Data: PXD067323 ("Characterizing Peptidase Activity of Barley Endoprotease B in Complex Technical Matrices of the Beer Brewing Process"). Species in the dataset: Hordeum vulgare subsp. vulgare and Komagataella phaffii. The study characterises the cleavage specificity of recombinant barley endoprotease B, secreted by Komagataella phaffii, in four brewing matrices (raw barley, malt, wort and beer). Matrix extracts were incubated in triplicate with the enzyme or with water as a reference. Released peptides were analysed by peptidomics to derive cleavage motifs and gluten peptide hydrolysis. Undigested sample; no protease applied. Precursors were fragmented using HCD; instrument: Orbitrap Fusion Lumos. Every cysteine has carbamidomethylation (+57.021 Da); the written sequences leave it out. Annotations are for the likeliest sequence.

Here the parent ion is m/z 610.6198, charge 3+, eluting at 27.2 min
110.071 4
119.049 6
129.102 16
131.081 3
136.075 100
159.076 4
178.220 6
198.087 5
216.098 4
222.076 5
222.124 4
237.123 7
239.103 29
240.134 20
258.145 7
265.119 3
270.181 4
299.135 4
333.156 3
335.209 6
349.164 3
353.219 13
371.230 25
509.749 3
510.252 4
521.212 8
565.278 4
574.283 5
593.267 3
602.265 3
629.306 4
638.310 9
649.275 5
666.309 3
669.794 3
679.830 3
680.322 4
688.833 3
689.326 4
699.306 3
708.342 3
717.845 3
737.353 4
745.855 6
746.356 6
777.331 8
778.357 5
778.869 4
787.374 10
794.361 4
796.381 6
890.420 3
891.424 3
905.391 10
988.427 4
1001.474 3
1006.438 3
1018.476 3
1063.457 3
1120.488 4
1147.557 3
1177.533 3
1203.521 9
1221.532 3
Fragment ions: y2 (239.103), b2 (258.145), b3 (371.230), b9 (891.424), b10++ (510.252), b11 (1147.557), b11++ (574.283), b12++ (638.310), b13++ (688.833), b15++ (745.855), b16++ (796.381), b2-H2O (240.134), b3-H2O (353.219), b10-H2O (1001.474), b11-H2O++ (565.278), b12-H2O++ (629.306), b13-H2O++ (679.830), b13-NH3++ (680.322), b14-H2O++ (708.342), b16-H2O++ (787.374), int(TG-CO) (131.081), int(TG) (159.076), int(TGG-H2O) (198.087), int(TGG) (216.098), int(TY-CO) (237.123), int(TY) (265.119), int(PGGH) (349.164), int(PGGHGD) (521.212), imm. H (110.071), imm. Y (136.075), b15++ 13C (746.356)
Hits:
- EKLPGGHGDQQQTGGTYG (very strong, 99%)
Modifications: none | Formula: C76H116N24O29 | Error: +1.9 ppm | Share of listed intensity explained: 67% | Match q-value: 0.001 | Observed mass: 1828.838 Da